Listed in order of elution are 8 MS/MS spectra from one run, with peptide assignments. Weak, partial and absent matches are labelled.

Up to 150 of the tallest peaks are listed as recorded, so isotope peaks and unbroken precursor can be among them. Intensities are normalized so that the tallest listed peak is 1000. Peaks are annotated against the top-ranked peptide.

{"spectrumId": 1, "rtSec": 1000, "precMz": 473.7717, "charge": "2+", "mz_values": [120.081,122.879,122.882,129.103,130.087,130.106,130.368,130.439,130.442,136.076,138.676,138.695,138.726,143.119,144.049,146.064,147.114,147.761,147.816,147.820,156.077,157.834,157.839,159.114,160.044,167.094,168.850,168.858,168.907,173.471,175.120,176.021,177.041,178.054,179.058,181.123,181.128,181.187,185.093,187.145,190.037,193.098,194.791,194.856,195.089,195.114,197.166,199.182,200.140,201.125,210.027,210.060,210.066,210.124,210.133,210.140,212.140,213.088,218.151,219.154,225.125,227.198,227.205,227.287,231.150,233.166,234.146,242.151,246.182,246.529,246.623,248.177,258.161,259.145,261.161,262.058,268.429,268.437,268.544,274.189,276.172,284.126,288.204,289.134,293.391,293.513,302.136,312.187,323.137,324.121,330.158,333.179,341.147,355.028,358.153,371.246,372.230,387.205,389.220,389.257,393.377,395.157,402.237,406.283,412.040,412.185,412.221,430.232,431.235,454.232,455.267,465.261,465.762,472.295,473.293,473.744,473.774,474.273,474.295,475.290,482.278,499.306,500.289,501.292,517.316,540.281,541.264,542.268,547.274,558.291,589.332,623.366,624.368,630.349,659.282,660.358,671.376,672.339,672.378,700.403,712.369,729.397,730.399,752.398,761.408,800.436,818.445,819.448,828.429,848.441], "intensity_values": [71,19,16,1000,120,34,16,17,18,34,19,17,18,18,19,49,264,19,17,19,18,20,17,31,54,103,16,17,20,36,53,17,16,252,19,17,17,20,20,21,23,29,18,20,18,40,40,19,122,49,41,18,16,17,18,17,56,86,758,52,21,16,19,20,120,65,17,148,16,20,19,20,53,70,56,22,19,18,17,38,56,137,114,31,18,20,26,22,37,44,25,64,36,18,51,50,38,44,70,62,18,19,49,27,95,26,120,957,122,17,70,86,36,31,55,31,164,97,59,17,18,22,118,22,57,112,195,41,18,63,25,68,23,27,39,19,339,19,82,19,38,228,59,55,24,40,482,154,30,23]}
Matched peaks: 147.11 = y1 +K, 218.15 = y2 +A, 333.18 = y3 +D, 430.23 = y4 +P, 558.29 = y5 +Q, 671.38 = y6 +L, 818.45 = y7 +F, 276.17 = b2 +KF, 389.26 = b3 +L, 517.32 = b4 +Q, 729.40 = b6 +PD, 800.44 = b7 +A, 129.10 = y1-H2O, 130.09 = y1-NH3, 200.14 = y2-H2O, 201.13 = y2-NH3, 412.22 = y4-H2O, 540.28 = y5-H2O, 541.26 = y5-NH3, 258.16 = b2-H2O, 259.15 = b2-NH3, 371.25 = b3-H2O, 372.23 = b3-NH3, 499.31 = b4-H2O, 500.29 = b4-NH3, 712.37 = b6-NH3, 248.18 = a2, 465.26 = parent-NH3^2+, 473.77 = parent^2+, 185.09 = internal PD-CO, 213.09 = internal PD, 233.17 = internal FL-CO, 242.15 = internal LQ, 261.16 = internal FL, 284.13 = internal PDA, 341.15 = internal QPD, 389.22 = internal FLQ, 412.19 = internal QPDA, 454.23 = internal LQPD, 120.08 = imm F, 130.11 = y1-H2O isotope, 219.15 = y2 isotope, 431.24 = y4 isotope, 465.76 = parent-NH3^2+ isotope, 474.27 = parent^2+ isotope, 501.29 = b4-NH3 isotope, 542.27 = y5-NH3 isotope, 672.38 = y6 isotope, 730.40 = b6 isotope, 819.45 = y7 isotope
Sequence: KFLQPDAK
Estimated confidence: 99%
Molecular formula: C44H71N11O12; Monoisotopic mass: 945.5284 Da; Precursor mass error: +0.5 ppm; Explained intensity: 69%; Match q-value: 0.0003

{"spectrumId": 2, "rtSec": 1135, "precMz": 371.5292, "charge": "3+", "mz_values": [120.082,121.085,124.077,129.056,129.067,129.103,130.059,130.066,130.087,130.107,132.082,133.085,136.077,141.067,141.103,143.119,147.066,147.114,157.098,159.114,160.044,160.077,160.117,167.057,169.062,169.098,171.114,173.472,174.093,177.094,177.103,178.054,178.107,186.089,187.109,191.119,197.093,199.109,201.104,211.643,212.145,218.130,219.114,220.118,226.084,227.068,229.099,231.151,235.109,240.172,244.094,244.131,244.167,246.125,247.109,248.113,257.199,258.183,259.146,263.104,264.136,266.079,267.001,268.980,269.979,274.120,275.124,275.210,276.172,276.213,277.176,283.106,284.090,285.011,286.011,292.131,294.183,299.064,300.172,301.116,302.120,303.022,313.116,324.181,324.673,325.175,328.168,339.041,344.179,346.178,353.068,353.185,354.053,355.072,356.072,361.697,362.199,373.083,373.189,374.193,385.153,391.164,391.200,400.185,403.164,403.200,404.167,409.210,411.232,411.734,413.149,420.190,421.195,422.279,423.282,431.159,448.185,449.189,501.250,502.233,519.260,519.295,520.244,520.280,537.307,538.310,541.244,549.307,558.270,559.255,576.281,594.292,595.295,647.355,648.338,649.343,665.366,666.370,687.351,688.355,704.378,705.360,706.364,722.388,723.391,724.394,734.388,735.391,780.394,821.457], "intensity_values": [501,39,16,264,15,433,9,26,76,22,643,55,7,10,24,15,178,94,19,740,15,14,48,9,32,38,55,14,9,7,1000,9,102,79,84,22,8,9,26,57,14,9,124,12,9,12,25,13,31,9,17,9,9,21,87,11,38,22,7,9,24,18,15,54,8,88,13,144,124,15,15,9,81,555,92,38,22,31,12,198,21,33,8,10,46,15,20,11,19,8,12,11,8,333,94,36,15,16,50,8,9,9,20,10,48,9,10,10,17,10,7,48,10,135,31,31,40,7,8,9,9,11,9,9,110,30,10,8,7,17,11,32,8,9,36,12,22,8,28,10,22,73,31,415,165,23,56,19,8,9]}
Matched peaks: 147.11 = y1 +K, 275.21 = y2 +K, 422.28 = y3 +F, 211.64 = y3^2+, 537.31 = y4 +D, 665.37 = y5 +Q, 722.39 = y6 +G, 361.70 = y6^2+, 821.46 = y7 +V, 411.23 = y7^2+, 292.13 = b2 +[Carbamidomethyl]-FS, 391.20 = b3 +V, 576.28 = b5 +GQ, 129.10 = y1-H2O, 130.09 = y1-NH3, 257.20 = y2-H2O, 258.18 = y2-NH3, 519.30 = y4-H2O, 520.28 = y4-NH3, 647.36 = y5-H2O, 648.34 = y5-NH3, 324.18 = y5-H2O^2+, 324.67 = y5-NH3^2+, 704.38 = y6-H2O, 705.36 = y6-NH3, 353.19 = y6-NH3^2+, 274.12 = b2-H2O, 373.19 = b3-H2O, 558.27 = b5-H2O, 559.26 = b5-NH3, 177.10 = a1, 264.14 = a2, 244.13 = internal SVG, 301.12 = internal GQD, 391.16 = internal QDF, 400.19 = internal VGQD, 448.19 = internal GQDF, 519.26 = internal QDFK, 120.08 = imm F, 121.09 = imm F isotope, 178.11 = a1 isotope, 212.15 = y3^2+ isotope, 275.12 = b2-H2O isotope, 276.21 = y2 isotope, 302.12 = internal GQD isotope, 325.18 = y5-NH3^2+ isotope, 362.20 = y6^2+ isotope, 374.19 = b3-H2O isotope, 411.73 = y7^2+ isotope, 423.28 = y3 isotope, 449.19 = internal GQDF isotope, 538.31 = y4 isotope, 649.34 = y5-NH3 isotope, 666.37 = y5 isotope, 706.36 = y6-NH3 isotope, 723.39 = y6 isotope, 724.39 = y6 2nd isotope
Sequence: [Carbamidomethyl]-FSVGQDFKK
Estimated confidence: 70%
Close rivals: another sequence or form (confidence 30%)

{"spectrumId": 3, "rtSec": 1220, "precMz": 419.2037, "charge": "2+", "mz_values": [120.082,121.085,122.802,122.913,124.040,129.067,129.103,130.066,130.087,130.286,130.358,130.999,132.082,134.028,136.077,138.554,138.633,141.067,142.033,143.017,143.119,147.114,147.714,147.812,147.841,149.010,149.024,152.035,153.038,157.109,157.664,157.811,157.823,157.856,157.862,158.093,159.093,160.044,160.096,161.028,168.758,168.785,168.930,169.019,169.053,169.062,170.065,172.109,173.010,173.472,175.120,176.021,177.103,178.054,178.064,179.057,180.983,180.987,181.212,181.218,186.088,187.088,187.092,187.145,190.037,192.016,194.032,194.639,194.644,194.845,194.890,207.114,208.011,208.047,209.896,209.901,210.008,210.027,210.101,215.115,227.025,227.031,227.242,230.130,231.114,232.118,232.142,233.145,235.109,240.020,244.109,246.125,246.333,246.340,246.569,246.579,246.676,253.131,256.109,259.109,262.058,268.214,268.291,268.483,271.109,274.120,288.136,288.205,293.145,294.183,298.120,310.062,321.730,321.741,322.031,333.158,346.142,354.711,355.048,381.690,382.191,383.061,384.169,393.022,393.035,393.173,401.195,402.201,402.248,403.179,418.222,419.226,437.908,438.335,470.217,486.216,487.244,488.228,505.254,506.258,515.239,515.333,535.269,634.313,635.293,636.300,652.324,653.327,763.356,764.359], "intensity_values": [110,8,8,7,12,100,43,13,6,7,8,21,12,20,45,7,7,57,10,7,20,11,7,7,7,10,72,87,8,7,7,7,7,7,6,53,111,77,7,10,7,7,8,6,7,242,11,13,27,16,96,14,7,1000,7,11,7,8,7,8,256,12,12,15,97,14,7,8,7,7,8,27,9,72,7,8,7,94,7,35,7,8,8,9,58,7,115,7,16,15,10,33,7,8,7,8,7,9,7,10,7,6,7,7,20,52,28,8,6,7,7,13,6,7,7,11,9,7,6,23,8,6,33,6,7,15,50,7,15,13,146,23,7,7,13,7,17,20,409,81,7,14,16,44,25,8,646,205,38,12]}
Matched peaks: 175.12 = y1 +R, 232.14 = y2 +G, 505.25 = y4 +SW, 253.13 = y4^2+, 652.32 = y5 +F, 186.09 = b2 +GQ, 333.16 = b3 +F, 157.11 = y1-H2O, 215.12 = y2-NH3, 401.20 = y3-NH3, 487.24 = y4-H2O, 488.23 = y4-NH3, 634.31 = y5-H2O, 635.29 = y5-NH3, 763.36 = y6-NH3, 381.69 = y6-H2O^2+, 169.06 = b2-NH3, 158.09 = a2, 207.11 = internal FS-CO, 235.11 = internal FS, 244.11 = internal WG, 246.13 = internal SW-CO, 256.11 = internal SW-H2O, 274.12 = internal SW, 120.08 = imm F, 159.09 = imm W, 121.09 = imm F isotope, 160.10 = imm W isotope, 170.07 = b2-NH3 isotope, 187.09 = b2 isotope, 233.15 = y2 isotope, 382.19 = y6-H2O^2+ isotope, 402.20 = y3-NH3 isotope, 506.26 = y4 isotope, 636.30 = y5-NH3 isotope, 653.33 = y5 isotope, 764.36 = y6-NH3 isotope
Sequence: GQFSWGR
Estimated confidence: 95%
Molecular formula: C38H52N12O10; Monoisotopic mass: 836.3929 Da; Precursor mass error: -0.1 ppm; Explained intensity: 49%; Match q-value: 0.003

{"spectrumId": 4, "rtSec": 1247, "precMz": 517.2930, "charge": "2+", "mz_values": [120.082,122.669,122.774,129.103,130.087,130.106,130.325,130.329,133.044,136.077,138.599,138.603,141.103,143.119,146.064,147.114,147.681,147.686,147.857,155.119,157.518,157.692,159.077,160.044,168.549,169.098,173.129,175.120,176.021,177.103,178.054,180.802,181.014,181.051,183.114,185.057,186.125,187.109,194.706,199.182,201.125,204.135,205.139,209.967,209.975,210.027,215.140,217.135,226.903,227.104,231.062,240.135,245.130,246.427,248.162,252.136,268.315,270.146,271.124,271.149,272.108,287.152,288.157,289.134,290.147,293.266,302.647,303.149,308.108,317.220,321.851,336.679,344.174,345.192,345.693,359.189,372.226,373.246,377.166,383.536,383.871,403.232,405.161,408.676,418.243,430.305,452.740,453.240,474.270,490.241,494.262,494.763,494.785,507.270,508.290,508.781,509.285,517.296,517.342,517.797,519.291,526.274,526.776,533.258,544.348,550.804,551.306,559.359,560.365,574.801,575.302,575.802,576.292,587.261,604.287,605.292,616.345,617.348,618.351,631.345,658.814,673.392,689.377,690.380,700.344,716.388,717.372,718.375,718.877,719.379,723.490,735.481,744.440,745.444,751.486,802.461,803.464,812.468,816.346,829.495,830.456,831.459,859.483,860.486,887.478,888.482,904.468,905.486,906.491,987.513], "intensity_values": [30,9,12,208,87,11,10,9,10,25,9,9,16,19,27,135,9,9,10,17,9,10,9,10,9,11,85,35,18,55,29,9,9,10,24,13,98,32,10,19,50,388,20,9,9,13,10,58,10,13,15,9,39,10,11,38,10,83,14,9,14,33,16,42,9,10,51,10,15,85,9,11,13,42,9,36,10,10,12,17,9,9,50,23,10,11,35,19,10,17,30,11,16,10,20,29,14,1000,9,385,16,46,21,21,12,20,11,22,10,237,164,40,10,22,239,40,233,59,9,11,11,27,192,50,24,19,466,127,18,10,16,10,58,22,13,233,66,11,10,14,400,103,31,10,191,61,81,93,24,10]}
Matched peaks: 147.11 = y1 +K, 204.14 = y2 +G, 317.22 = y3 +L, 430.31 = y4 +L, 544.35 = y5 +N, 673.39 = y6 +E, 829.50 = y7 +R, 490.24 = b3 +[Carbamidomethyl]-FRE, 604.29 = b4 +N, 302.65 = b4^2+, 717.37 = b5 +L, 359.19 = b5^2+, 830.46 = b6 +L, 887.48 = b7 +G, 129.10 = y1-H2O, 130.09 = y1-NH3, 186.13 = y2-H2O, 187.11 = y2-NH3, 812.47 = y7-NH3, 344.17 = b2-NH3, 587.26 = b4-NH3, 700.34 = b5-NH3, 177.10 = a1, 576.29 = a4, 689.38 = a5, 802.46 = a6, 859.48 = a7, 508.29 = parent-H2O^2+, 508.78 = parent-NH3^2+, 517.30 = parent^2+, 120.08 = imm F, 130.11 = y1-H2O isotope, 205.14 = y2 isotope, 303.15 = b4^2+ isotope, 509.29 = parent-NH3^2+ isotope, 517.80 = parent^2+ isotope, 605.29 = b4 isotope, 690.38 = a5 isotope, 718.38 = b5 isotope, 719.38 = b5 2nd isotope, 803.46 = a6 isotope, 831.46 = b6 isotope, 860.49 = a7 isotope, 888.48 = b7 isotope
Sequence: [Carbamidomethyl]-FRENLLGK
Estimated confidence: 90%
Molecular formula: C46H76N14O13; Monoisotopic mass: 1032.5716 Da; Precursor mass error: -0.2 ppm; Explained intensity: 65%; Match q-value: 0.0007

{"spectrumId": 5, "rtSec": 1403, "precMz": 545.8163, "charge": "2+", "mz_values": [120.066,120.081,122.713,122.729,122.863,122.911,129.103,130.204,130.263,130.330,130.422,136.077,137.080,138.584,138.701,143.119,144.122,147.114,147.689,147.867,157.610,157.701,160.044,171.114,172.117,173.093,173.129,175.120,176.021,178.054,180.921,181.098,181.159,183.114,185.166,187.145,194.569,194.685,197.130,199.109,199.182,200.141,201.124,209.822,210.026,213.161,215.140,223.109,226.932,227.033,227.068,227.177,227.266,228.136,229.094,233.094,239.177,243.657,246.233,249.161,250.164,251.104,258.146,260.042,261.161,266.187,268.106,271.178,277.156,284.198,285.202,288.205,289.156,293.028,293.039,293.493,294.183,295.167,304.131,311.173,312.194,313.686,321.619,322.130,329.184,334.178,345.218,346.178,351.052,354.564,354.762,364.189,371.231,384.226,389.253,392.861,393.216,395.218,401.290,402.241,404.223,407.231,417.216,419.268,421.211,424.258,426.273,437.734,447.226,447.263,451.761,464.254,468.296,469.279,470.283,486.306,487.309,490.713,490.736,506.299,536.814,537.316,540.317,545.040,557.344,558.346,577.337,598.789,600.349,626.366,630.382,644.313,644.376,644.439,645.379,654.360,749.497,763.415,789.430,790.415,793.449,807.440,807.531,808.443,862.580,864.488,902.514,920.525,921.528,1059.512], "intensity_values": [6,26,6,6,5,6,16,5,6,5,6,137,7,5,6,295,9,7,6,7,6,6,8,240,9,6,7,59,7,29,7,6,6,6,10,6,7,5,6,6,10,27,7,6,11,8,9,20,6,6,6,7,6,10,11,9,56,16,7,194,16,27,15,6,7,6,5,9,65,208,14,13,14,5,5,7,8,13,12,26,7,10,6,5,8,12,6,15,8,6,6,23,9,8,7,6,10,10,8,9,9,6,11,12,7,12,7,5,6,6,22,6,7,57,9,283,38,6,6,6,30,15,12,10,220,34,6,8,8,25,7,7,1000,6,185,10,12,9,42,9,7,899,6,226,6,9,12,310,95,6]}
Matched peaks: 175.12 = y1 +R, 288.21 = y2 +I, 389.25 = y3 +T, 486.31 = y4 +P, 557.34 = y5 +A, 644.38 = y6 +S, 807.44 = y7 +Y, 404.22 = y7^2+, 920.53 = y8 +L, 171.11 = b2 +GI, 284.20 = b3 +L, 447.26 = b4 +Y, 271.18 = y2-NH3, 468.30 = y4-H2O, 469.28 = y4-NH3, 540.32 = y5-NH3, 626.37 = y6-H2O, 313.69 = y6-H2O^2+, 789.43 = y7-H2O, 790.42 = y7-NH3, 395.22 = y7-H2O^2+, 902.51 = y8-H2O, 451.76 = y8-H2O^2+, 266.19 = b3-H2O, 143.12 = a2, 419.27 = a4, 536.81 = parent-H2O^2+, 181.10 = internal PT-H2O, 187.15 = internal TI-CO, 197.13 = internal TI-H2O, 199.11 = internal PT, 199.18 = internal IL-CO, 215.14 = internal TI, 223.11 = internal YS-CO, 227.18 = internal IL, 233.09 = internal YS-H2O, 249.16 = internal LY-CO, 251.10 = internal YS, 277.16 = internal LY, 294.18 = internal PTI-H2O, 312.19 = internal PTI, 346.18 = internal LYS-H2O, 364.19 = internal LYS, 136.08 = imm Y, 137.08 = imm Y isotope, 144.12 = a2 isotope, 172.12 = b2 isotope, 250.16 = internal LY-CO isotope, 285.20 = b3 isotope, 470.28 = y4-NH3 isotope, 487.31 = y4 isotope, 537.32 = parent-H2O^2+ isotope, 558.35 = y5 isotope, 645.38 = y6 isotope, 808.44 = y7 isotope, 921.53 = y8 isotope
Sequence: GILYSAPTIR
Estimated confidence: 99%
Molecular formula: C50H83N13O14; Monoisotopic mass: 1089.6182 Da; Precursor mass error: -0.2 ppm; Explained intensity: 86%; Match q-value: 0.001

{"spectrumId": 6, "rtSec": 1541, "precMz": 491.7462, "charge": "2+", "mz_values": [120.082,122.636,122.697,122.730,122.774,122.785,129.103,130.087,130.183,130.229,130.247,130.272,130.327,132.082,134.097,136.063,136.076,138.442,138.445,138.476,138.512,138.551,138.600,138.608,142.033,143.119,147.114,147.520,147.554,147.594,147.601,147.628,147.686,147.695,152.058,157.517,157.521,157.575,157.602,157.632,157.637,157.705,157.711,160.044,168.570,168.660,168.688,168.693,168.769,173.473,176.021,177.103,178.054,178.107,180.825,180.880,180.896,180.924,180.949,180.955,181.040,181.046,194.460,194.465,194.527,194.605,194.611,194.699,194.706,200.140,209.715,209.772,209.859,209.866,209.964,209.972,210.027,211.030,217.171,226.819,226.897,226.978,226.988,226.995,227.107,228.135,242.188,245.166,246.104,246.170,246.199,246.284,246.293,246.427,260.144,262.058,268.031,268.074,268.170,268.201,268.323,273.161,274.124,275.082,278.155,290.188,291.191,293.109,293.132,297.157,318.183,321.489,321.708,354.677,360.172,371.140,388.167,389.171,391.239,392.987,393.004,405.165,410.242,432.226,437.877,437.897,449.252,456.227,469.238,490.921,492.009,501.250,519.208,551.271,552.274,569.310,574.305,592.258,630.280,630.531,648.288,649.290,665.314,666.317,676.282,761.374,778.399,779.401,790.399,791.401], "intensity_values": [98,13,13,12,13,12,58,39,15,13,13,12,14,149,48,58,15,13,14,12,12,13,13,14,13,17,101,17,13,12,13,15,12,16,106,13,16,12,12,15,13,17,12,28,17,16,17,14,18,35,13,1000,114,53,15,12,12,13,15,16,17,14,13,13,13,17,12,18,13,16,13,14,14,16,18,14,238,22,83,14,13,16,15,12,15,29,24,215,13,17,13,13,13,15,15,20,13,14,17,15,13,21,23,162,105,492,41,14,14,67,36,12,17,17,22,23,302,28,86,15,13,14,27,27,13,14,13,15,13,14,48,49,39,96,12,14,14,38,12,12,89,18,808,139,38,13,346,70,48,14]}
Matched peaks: 147.11 = y1 +K, 278.16 = y2 +M, 391.24 = y3 +L, 551.27 = y4 +C[Carbamidomethyl], 665.31 = y5 +N, 778.40 = y6 +I, 318.18 = b2 +[Carbamidomethyl]-FI, 432.23 = b3 +N, 592.26 = b4 +C[Carbamidomethyl], 129.10 = y1-H2O, 130.09 = y1-NH3, 260.14 = y2-H2O, 648.29 = y5-NH3, 761.37 = y6-NH3, 177.10 = a1, 290.19 = a2, 200.14 = internal IN-CO, 228.14 = internal IN, 274.12 = internal C[Carbamidomethyl]L, 275.08 = internal NC[Carbamidomethyl], 388.17 = internal INC[Carbamidomethyl], 405.17 = internal C[Carbamidomethyl]LM, 501.25 = internal INC[Carbamidomethyl]L, 519.21 = internal NC[Carbamidomethyl]LM, 120.08 = imm F, 178.11 = a1 isotope, 291.19 = a2 isotope, 389.17 = internal INC[Carbamidomethyl] isotope, 552.27 = y4 isotope, 649.29 = y5-NH3 isotope, 666.32 = y5 isotope, 779.40 = y6 isotope
Sequence: [Carbamidomethyl]-FINC[Carbamidomethyl]LMK
Estimated confidence: 85%
Close rivals: another sequence or form (confidence 15%)
Molecular formula: C43H71N11O11S2; Monoisotopic mass: 981.4776 Da; Precursor mass error: +0.3 ppm; Explained intensity: 61%; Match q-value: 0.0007

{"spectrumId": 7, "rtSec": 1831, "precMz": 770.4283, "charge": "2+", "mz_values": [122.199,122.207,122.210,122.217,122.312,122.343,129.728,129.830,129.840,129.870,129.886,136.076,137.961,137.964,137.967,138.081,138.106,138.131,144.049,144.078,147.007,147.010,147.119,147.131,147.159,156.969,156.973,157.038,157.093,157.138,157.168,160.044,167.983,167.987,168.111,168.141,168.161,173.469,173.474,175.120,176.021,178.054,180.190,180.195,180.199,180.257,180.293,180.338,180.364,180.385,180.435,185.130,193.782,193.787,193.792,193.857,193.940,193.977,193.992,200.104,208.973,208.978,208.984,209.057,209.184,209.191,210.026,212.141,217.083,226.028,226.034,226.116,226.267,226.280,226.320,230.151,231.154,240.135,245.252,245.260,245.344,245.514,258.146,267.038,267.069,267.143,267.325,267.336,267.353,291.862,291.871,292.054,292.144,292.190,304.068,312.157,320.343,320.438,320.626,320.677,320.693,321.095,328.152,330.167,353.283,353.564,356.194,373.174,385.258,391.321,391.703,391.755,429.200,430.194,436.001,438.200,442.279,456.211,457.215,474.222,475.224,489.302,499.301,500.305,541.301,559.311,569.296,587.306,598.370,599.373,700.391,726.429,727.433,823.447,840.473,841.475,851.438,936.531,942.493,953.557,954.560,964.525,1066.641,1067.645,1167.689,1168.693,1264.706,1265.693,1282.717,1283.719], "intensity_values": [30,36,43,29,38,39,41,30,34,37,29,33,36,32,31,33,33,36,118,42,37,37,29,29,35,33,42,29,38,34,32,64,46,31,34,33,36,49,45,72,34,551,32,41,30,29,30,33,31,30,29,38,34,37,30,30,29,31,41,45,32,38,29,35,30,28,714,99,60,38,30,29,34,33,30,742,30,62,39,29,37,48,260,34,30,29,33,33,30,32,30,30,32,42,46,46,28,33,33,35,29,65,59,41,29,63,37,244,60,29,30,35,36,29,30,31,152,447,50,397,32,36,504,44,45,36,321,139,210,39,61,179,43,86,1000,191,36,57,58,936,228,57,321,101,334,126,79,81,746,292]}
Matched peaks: 175.12 = y1 +R, 385.26 = y3 +PL, 442.28 = y4 +G, 499.30 = y5 +G, 598.37 = y6 +V, 726.43 = y7 +Q, 840.47 = y8 +N, 953.56 = y9 +I, 1066.64 = y10 +L, 1167.69 = y11 +T, 1282.72 = y12 +D, 258.15 = b2 +[Carbamidomethyl]-SL, 373.17 = b3 +D, 474.22 = b4 +T, 587.31 = b5 +L, 700.39 = b6 +I, 942.49 = b8 +NQ, 823.45 = y8-NH3, 936.53 = y9-NH3, 1264.71 = y12-H2O, 1265.69 = y12-NH3, 240.14 = b2-H2O, 456.21 = b4-H2O, 569.30 = b5-H2O, 230.15 = a2, 559.31 = a5, 217.08 = internal DT, 312.16 = internal LDT-H2O, 330.17 = internal LDT, 356.19 = internal INQ, 231.15 = a2 isotope, 457.22 = b4-H2O isotope, 475.22 = b4 isotope, 500.31 = y5 isotope, 599.37 = y6 isotope, 727.43 = y7 isotope, 841.48 = y8 isotope, 954.56 = y9 isotope, 1067.65 = y10 isotope, 1168.69 = y11 isotope, 1283.72 = y12 isotope
Sequence: [Carbamidomethyl]-SLDTLINQVGGPLR
Estimated confidence: 65%
Close rivals: another sequence or form (confidence 35%)

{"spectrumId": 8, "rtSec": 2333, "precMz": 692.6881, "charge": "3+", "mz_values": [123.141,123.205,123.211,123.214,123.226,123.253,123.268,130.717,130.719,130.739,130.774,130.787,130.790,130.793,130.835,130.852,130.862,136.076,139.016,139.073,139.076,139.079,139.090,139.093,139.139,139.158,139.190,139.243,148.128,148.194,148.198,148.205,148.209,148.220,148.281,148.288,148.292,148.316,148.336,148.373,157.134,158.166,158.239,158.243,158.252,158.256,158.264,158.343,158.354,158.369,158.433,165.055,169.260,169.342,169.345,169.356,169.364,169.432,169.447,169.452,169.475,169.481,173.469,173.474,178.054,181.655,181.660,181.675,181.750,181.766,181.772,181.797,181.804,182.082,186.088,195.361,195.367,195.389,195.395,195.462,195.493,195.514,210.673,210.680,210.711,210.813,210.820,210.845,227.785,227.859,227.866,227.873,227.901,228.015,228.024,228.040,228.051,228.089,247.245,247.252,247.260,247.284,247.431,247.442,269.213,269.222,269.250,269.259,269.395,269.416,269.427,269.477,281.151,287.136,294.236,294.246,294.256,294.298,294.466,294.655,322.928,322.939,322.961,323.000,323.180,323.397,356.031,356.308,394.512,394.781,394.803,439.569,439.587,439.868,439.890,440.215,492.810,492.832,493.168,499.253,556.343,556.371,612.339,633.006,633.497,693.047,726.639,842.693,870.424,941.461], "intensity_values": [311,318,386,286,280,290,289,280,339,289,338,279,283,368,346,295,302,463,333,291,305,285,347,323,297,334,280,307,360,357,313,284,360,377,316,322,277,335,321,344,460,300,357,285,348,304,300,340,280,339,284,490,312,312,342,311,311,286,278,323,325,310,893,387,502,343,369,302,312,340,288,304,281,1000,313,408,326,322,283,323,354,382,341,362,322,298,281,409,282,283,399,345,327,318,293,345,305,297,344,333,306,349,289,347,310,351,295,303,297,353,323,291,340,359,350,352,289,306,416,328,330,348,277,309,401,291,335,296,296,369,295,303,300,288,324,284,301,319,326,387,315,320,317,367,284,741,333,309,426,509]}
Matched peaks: 182.08 = y1 +Y, 281.15 = y2 +V, 499.25 = b5, 612.34 = b6 +I, 870.42 = b8 +EE, 941.46 = b9 +A, 157.13 = a2, 136.08 = imm Y
Sequence: AINAEIEEALVDIQTGQVY
Estimated confidence: 90%
Molecular formula: C91H146N22O33; Monoisotopic mass: 2075.0423 Da; Precursor mass error: +0.1 ppm; Explained intensity: 8%; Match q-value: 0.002

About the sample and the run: Species: Candidatus Kuenenia stuttgartensis. Sample details: run type: fraction series; strain: CSTR1; material: cell extract; extract: size exclusion fraction F4 (0.5 mL); fraction: F4. Digest: trypsin. Fragmentation was carried out by HCD, with Orbitrap Fusion as the instrument.